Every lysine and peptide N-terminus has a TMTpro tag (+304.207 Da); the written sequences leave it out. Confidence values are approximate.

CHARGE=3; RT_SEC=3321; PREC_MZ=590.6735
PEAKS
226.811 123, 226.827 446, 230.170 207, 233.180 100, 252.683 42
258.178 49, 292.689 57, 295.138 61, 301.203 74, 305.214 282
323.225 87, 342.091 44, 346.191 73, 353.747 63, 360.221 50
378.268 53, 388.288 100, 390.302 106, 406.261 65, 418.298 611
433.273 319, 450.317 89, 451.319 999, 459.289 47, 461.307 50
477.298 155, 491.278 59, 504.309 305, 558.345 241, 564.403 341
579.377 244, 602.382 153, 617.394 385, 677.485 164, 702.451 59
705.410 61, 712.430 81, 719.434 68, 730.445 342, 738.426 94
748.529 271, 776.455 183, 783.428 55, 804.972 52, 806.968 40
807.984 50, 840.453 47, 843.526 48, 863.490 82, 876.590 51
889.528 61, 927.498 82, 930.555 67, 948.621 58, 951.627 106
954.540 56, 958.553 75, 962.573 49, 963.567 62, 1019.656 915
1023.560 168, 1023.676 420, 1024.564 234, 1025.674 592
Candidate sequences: {"LPSQISGGM[+15.9949]QK": "very high, 99%"}
PTMs: oxidation on M9
Error: -0.9 ppm
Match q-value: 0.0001
Protein match: ABC-type organic solvent transport system ATP-binding protein (Bd3121, Q6MIN2)
Residues: 143-153
Observed mass: 1768.999 Da
Order not shown by the fragments: P2-S3, G8-M9
Annotated peaks: y1 at 451.319, y2 at 579.377, y4 at 783.428, y5 at 840.453, b1 at 418.298, b3 at 602.382, b4 at 730.445, b5 at 843.526, b6 at 930.555, y4-64 at 719.434, y5-64 at 776.455, y6-64 at 863.490, b4-18 at 712.430, a1 at 390.302, intact tag at 305.214

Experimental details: This sample is of Bdellovibrio bacteriovorus HD100 origin. Conditions of this sample: strain: HD100 and K-12 MG1655; material: cell pellet; genotype: wild type; medium: Ca/HEPES buffer. enzyme=trypsin. The mass spectrometer was Orbitrap Fusion Lumos.